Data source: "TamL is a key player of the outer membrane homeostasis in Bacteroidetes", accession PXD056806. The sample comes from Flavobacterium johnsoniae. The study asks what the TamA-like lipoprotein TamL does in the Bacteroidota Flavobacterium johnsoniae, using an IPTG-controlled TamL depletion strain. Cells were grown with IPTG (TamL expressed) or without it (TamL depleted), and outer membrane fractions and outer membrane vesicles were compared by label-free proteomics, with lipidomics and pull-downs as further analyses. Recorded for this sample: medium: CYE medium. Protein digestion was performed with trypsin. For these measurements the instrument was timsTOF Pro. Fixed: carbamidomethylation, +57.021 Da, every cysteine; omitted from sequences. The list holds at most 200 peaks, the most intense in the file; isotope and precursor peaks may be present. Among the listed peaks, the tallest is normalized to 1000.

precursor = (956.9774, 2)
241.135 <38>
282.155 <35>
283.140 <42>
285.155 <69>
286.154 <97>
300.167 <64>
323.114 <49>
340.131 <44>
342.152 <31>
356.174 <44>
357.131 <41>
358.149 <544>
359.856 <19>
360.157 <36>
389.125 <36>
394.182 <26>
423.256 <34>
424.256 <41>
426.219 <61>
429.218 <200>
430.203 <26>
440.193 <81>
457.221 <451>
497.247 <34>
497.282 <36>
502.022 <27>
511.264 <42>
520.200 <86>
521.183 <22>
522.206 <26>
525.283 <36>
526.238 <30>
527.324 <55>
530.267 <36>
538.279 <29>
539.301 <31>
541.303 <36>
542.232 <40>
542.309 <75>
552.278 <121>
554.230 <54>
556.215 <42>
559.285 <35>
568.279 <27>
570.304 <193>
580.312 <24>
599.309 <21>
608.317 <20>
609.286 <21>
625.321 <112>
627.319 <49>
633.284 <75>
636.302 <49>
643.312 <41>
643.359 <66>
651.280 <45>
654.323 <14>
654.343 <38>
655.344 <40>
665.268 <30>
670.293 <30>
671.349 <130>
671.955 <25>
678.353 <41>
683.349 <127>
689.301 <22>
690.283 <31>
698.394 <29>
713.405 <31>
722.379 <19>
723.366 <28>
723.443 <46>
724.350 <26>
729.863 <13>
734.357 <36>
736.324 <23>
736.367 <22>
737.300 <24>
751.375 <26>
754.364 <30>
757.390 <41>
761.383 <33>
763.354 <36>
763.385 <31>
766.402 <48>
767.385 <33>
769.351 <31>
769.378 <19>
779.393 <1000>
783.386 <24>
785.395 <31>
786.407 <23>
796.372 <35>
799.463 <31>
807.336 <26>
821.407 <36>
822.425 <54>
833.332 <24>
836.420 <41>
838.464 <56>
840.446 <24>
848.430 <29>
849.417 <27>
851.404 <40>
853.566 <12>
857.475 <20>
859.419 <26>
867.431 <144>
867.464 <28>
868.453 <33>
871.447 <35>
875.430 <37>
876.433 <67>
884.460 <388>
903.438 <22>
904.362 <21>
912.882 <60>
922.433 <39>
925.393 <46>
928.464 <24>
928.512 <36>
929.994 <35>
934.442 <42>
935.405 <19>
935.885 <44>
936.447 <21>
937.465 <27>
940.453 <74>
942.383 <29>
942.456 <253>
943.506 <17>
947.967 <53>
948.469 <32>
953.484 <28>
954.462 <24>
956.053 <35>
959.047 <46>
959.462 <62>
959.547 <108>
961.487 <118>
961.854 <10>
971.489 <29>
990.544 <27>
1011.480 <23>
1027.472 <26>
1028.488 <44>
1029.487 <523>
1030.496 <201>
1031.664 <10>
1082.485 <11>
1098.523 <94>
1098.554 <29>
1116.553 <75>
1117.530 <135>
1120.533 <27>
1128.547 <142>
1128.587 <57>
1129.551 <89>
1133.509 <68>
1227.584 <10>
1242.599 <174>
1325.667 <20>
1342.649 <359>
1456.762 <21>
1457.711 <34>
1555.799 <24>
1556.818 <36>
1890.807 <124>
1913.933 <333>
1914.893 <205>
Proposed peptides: {"GNWVLTNVSYPGSDYIK": "99%"}
Elemental formula: C88H129N21O27 | Bonds covered: 13 of 16 | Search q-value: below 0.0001 | From protein: Lipocalin-like domain-containing protein (SAMN05444388_103242, A0A1M5KWN4) | Protein positions: 44-60 | Species: Flavobacterium johnsoniae | Neutral mass: 1911.940 Da
Annotation: 286.154 internal WV, 358.149 b3, 423.256 y3, 440.193 b4-NH3, 457.221 b4, 520.200 internal PGSDY, 538.279 y4, 542.309 a5, 570.304 b5, 625.321 y5, 633.284 internal PGSDYI, 643.359 a6, 654.323 b6-NH3, 671.349 b6, 761.383 y7-H2O, 767.385 b7-H2O, 779.393 y7, 785.395 b7, 867.431 b8-NH3, 871.447 y15++, 884.460 b8, 928.464 y16++, 942.456 y8, 947.967 parent-H2O++, 948.469 parent-H2O++ 13C, 953.484 b9-H2O, 954.462 b9-NH3, 971.489 b9, 1011.480 y9-H2O, 1029.487 y9, 1030.496 y9 13C, 1116.553 b10-H2O, 1117.530 b10-NH3, 1128.547 y10, 1129.551 y10 13C, 1242.599 y11, 1555.799 y14